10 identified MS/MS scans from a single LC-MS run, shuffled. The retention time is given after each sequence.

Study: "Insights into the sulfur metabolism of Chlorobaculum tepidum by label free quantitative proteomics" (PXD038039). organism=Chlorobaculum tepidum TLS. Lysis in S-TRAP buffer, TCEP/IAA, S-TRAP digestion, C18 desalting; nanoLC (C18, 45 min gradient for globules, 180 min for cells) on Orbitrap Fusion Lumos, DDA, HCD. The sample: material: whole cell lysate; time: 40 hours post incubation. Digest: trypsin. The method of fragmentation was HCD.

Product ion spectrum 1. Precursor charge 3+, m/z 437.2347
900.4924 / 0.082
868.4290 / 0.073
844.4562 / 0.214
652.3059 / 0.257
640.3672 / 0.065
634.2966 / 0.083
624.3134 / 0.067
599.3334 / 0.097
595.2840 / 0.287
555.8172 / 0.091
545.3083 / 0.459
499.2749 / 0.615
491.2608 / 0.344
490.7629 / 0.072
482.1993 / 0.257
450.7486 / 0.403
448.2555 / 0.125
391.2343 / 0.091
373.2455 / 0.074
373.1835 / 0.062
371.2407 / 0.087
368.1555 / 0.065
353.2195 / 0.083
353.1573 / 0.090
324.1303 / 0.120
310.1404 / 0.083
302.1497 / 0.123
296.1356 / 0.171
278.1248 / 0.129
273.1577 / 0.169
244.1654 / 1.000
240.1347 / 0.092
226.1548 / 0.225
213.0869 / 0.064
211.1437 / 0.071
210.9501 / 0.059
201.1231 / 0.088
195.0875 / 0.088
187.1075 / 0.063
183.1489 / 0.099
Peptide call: GLSAHGEIPGFPK
Conf.: very strong
Ion assignments:
* 244.17 = y2+
* 545.31 = y5+
* 491.26 = y9++
* 652.31 = b7+
* 226.15 = y2-H2O+
* 844.46 = y8+
* 296.14 = internal-SAH
* 273.16 = y5++
* 278.12 = internal-SAH-H2O
* 448.26 = y4+
* 302.15 = internal-PGF
* 324.13 = internal-HGE
* 183.15 = internal-IP-CO
* 240.13 = b3-H2O+
* 391.23 = y3+
* 353.16 = internal-SAHG
* 195.09 = internal-HG
* 201.12 = internal-LS
* 634.30 = b7-H2O+
* 211.14 = internal-IP
* 624.31 = a7+
Recorded at 100.7 min

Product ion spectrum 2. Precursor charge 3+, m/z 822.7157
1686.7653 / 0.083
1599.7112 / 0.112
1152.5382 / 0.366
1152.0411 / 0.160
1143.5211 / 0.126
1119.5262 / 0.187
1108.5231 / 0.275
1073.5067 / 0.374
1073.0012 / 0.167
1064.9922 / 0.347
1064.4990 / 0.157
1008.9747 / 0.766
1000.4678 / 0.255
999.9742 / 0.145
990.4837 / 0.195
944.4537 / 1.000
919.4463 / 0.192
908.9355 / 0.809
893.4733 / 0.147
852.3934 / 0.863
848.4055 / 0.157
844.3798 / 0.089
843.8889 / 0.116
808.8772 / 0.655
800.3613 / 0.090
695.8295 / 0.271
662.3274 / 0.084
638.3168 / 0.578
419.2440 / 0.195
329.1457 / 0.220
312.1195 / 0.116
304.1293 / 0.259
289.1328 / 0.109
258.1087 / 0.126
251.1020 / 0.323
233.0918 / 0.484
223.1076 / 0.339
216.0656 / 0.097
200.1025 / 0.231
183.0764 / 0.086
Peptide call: YSAQEALSPEDREAAWNEIMR
Conf.: very strong
Ion assignments:
* 944.45 = y16++
* 852.39 = y14++
* 908.94 = y15++
* 1008.97 = y17++
* 808.88 = y13++
* 638.32 = y10++
* 233.09 = b2-H2O+
* 1073.51 = y18++ isotope
* 1152.54 = y20++ isotope
* 1064.99 = y18-NH3++ isotope
* 223.11 = a2+
* 251.10 = b2+
* 1108.52 = y19++
* 695.83 = y11++
* 304.13 = b3-H2O+
* 1000.47 = y17-NH3++
* 200.10 = internal-AQ
* 329.15 = internal-AQE
* 990.48 = y8+
* 419.24 = y3+
* 919.45 = y7+
* 1119.53 = y9+
* 1073.00 = y18++
* 1152.04 = y20++
* 1064.50 = y18-NH3++
* 848.41 = y6+
* 999.97 = y17-H2O++
* 258.11 = internal-QE
* 1143.52 = y20-NH3++
* 843.89 = y14-NH3++
* 1599.71 = y13-NH3+
* 289.13 = y2-NH3+
* 800.36 = y13-NH3++
* 662.33 = y5+
* 1686.77 = y14-NH3+
Recorded at 128.4 min

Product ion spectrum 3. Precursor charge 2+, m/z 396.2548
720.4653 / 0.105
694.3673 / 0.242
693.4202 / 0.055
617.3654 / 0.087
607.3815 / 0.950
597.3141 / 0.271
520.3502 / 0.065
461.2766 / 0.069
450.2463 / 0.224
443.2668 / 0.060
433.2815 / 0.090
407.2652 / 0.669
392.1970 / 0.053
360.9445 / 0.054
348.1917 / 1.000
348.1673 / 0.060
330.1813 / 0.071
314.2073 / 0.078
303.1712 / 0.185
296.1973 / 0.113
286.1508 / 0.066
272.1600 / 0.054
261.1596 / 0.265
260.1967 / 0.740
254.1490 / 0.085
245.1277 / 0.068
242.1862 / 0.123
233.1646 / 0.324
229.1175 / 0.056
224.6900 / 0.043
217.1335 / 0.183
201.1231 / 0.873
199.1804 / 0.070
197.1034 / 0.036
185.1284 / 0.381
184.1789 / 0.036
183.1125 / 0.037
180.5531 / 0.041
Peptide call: ALSIFLK
Conf.: very strong
Ion assignments:
* 348.19 = internal-SIF
* 607.38 = y5+
* 260.20 = y2+
* 407.27 = y3+
* 185.13 = b2+
* 242.19 = y2-H2O+
* 296.20 = internal-LSI-H2O
* 720.47 = y6+
* 254.15 = b3-H2O+
* 314.21 = internal-LSI
* 330.18 = internal-SIF-H2O
* 461.28 = internal-LSIF
* 520.35 = y4+
* 272.16 = b3+
Recorded at 122.5 min

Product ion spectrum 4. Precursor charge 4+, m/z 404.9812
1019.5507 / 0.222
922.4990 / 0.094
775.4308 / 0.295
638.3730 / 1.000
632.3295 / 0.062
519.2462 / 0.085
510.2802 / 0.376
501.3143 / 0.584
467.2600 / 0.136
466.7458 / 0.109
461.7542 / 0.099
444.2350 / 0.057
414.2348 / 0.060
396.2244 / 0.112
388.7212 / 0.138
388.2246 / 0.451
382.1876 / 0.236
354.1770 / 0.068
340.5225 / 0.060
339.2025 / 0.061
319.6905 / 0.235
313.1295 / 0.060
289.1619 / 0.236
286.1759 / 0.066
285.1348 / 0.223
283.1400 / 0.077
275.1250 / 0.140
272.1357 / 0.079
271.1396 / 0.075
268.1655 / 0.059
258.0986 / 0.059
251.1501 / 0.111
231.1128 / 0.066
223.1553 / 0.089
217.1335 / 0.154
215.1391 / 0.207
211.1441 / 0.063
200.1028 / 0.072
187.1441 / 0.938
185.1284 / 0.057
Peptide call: TLAAAGIPFHHLVGGR
Conf.: very strong
Ion assignments:
* 638.37 = y6+
* 187.14 = a2+
* 501.31 = y5+
* 510.28 = y9++
* 775.43 = y7+
* 289.16 = y3+
* 382.19 = internal-PFH
* 319.69 = y6++
* 285.13 = internal-FH
* 1019.55 = y9+
* 215.14 = b2+
* 275.13 = internal-HH
* 467.26 = b6-H2O+
* 251.15 = internal-HL
* 461.75 = y8++
* 922.50 = y8+
* 223.16 = internal-HL-CO
* 519.25 = internal-PFHH
* 272.14 = y3-NH3+
* 271.14 = internal-AAAG
* 200.10 = internal-AAG
* 286.18 = b3+
* 211.14 = internal-IP
* 632.33 = internal-PFHHL
* 339.20 = b4-H2O+
* 340.52 = y9+++
* 268.17 = b3-H2O+
* 185.13 = internal-LA
Recorded at 132.4 min

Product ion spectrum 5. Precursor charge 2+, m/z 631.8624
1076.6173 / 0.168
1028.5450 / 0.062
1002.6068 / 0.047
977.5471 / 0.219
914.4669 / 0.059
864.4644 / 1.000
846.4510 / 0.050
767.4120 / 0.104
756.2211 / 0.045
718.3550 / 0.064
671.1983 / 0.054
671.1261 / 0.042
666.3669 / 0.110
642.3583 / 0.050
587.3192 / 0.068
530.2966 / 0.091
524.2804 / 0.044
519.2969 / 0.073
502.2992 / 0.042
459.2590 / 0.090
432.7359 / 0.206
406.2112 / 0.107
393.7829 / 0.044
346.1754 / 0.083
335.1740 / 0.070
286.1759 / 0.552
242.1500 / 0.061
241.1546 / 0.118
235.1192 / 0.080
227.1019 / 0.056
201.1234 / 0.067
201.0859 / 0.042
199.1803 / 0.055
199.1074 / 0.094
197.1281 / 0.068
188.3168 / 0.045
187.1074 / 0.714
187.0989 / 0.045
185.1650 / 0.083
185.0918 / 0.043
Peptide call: SVVLPTFLAGMK
Conf.: very strong
Ion assignments:
* 864.46 = y8+
* 187.11 = b2+
* 286.18 = b3+
* 977.55 = y9+
* 432.74 = y8++
* 1076.62 = y10+
* 666.37 = y6+
* 406.21 = y4+
* 767.41 = y7+
* 199.11 = internal-PT
* 530.30 = y10-NH3++
* 459.26 = internal-LPTF
* 346.18 = internal-PTF
* 519.30 = y5+
* 335.17 = y3+
* 587.32 = internal-PTFLAG
* 242.15 = internal-LAG
* 846.45 = y8-H2O+
Recorded at 157.5 min

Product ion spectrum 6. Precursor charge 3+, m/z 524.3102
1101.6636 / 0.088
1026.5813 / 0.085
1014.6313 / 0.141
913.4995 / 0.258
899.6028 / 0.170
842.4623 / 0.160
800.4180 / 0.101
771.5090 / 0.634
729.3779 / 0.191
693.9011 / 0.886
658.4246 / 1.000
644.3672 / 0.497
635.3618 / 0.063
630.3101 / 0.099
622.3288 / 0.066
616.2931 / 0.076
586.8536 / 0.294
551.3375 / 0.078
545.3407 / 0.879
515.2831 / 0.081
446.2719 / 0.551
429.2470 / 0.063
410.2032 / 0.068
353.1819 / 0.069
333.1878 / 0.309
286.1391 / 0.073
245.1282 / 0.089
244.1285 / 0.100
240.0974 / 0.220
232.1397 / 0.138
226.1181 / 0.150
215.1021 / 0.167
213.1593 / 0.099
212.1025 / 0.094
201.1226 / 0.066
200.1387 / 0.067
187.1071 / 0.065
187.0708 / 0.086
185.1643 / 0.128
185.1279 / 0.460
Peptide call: AIVDASDKIIVLTGR
Conf.: very strong
Ion assignments:
* 658.42 = y6+
* 693.90 = y13++
* 545.34 = y5+
* 771.51 = y7+
* 446.27 = y4+
* 644.37 = y12++
* 185.13 = b2+
* 333.19 = y3+
* 586.85 = y11++
* 913.50 = b9+
* 899.60 = y8+
* 215.10 = internal-VD
* 1014.63 = y9+
* 232.14 = y2+
* 185.16 = internal-IV-CO
* 800.42 = b8+
* 244.13 = internal-DK
* 213.16 = internal-IV
* 1101.66 = y10+
* 187.07 = internal-DA
* 1026.58 = b10+
* 551.34 = y10++
* 286.14 = internal-VDA
* 187.11 = internal-VD-CO
* 635.36 = y12-H2O++
* 429.25 = y4-NH3+
Recorded at 122.0 min

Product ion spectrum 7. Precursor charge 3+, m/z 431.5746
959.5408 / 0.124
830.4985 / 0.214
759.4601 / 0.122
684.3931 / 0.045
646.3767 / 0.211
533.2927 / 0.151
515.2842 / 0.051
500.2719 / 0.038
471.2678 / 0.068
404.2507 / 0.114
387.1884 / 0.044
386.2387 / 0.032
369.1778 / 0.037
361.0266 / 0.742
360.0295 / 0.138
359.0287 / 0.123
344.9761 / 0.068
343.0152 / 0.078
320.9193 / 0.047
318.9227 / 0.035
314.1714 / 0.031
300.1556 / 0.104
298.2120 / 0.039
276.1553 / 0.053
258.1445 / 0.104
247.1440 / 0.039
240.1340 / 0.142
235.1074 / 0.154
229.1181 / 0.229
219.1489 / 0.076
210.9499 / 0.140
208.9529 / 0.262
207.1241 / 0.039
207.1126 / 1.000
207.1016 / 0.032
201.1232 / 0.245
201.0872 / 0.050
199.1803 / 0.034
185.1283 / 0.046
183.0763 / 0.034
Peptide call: SFVEALLEKEK
Conf.: very strong
Ion assignments:
* 207.11 = a2+
* 201.12 = internal-VE-CO
* 229.12 = internal-VE
* 830.50 = y7+
* 646.38 = y5+
* 235.11 = b2+
* 533.29 = y4+
* 959.54 = y8+
* 759.46 = y6+
* 404.25 = y3+
* 300.16 = internal-VEA
* 258.14 = y2-H2O+
* 219.15 = internal-FV-CO
* 471.27 = y8-H2O++
* 276.16 = y2+
* 515.28 = y4-H2O+
* 201.09 = internal-EA
* 185.13 = internal-AL
* 387.19 = internal-EKE
* 247.14 = internal-FV
* 298.21 = internal-ALL
* 500.27 = internal-LEKE
* 369.18 = internal-EKE-H2O
* 183.08 = internal-EA-H2O
* 386.24 = y3-H2O+
* 314.17 = internal-EAL
Recorded at 129.6 min

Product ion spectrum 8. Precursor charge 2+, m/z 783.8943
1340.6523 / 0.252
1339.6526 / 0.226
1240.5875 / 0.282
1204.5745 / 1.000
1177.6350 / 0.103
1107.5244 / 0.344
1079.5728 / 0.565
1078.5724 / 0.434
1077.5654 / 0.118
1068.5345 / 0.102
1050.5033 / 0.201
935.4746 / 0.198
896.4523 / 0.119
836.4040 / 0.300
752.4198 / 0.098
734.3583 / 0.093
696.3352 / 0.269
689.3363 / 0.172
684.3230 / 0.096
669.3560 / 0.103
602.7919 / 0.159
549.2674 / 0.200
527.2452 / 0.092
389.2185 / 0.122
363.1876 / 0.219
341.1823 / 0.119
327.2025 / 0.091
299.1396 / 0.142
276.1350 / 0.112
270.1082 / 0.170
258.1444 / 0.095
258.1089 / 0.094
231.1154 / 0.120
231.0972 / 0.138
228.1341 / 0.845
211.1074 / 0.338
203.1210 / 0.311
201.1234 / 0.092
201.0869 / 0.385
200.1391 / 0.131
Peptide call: VQVGDATTVFWSEK
Conf.: very strong
Ion assignments:
* 228.13 = b2+
* 211.11 = b2-NH3+
* 1240.59 = y11+
* 696.34 = y5+
* 1340.65 = y12+ isotope
* 1339.65 = y12+
* 363.19 = y3+
* 549.27 = y4+
* 200.14 = a2+
* 896.45 = y7+
* 1068.53 = y9+
* 258.14 = y2-H2O+
* 734.36 = y13++
* 327.20 = b3+
Recorded at 120.7 min

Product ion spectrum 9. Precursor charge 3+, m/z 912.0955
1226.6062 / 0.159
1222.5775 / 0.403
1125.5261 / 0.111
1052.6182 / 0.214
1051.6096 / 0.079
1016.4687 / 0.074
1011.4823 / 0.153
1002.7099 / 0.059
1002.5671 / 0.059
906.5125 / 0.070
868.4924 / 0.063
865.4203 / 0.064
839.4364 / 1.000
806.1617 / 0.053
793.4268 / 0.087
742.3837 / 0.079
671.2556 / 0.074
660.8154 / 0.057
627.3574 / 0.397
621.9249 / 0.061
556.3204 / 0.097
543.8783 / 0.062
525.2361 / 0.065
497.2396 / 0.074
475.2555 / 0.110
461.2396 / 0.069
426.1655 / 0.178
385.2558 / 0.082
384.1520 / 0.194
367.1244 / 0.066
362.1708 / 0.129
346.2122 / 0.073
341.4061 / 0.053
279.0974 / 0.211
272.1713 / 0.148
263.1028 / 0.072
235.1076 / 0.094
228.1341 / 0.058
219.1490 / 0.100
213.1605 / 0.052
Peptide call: YDFVVLFDVQDGNPNGDPDAGNLPR
Conf.: very strong
Ion assignments:
* 839.44 = y8+
* 1222.58 = y12+
* 627.36 = y6+
* 279.10 = b2+
* 384.15 = internal-DGNP
* 426.17 = b3+
* 1226.61 = b10+
* 1011.48 = y10+
* 272.17 = y2+
* 362.17 = internal-DFV
* 1125.53 = y11+
* 475.26 = internal-VLFD
* 556.32 = y5+
* 235.11 = internal-DF-CO
* 385.26 = y3+
* 742.38 = y7+
* 497.24 = y10-H2O++
* 346.21 = internal-FVV
* 263.10 = internal-DF
* 461.24 = internal-DFVV
* 525.24 = b4+
* 228.13 = internal-VQ
* 213.16 = internal-VL
Recorded at 167.7 min

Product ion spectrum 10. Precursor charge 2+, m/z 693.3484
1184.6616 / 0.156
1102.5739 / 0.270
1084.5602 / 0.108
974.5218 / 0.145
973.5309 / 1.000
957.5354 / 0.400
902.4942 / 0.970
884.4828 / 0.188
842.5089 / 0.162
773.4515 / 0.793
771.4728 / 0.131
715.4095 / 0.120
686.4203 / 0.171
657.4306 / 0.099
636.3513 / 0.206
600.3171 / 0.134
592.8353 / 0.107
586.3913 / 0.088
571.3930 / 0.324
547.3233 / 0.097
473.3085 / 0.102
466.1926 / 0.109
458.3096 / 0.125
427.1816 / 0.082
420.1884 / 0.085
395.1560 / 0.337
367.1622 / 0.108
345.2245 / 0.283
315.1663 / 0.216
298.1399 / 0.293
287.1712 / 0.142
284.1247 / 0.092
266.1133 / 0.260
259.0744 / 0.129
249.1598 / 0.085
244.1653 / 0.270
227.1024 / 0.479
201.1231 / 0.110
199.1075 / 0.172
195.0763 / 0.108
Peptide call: EGPEAESDLIAVR
Conf.: very strong
Ion assignments:
* 973.53 = y9+
* 902.49 = y8+
* 773.45 = y7+
* 227.10 = internal-PE
* 395.16 = b4-H2O+
* 571.39 = y5+
* 298.14 = internal-PEA
* 345.22 = y3+
* 1102.57 = y10+
* 266.11 = b3-H2O+
* 884.48 = y8-H2O+
* 199.11 = internal-PE-CO
* 686.42 = y6+
* 600.32 = y11++
* 458.31 = y4+
* 466.19 = b5-H2O+
* 1084.56 = y10-H2O+
* 284.12 = b3+
* 427.18 = internal-PEAE
Recorded at 94.1 min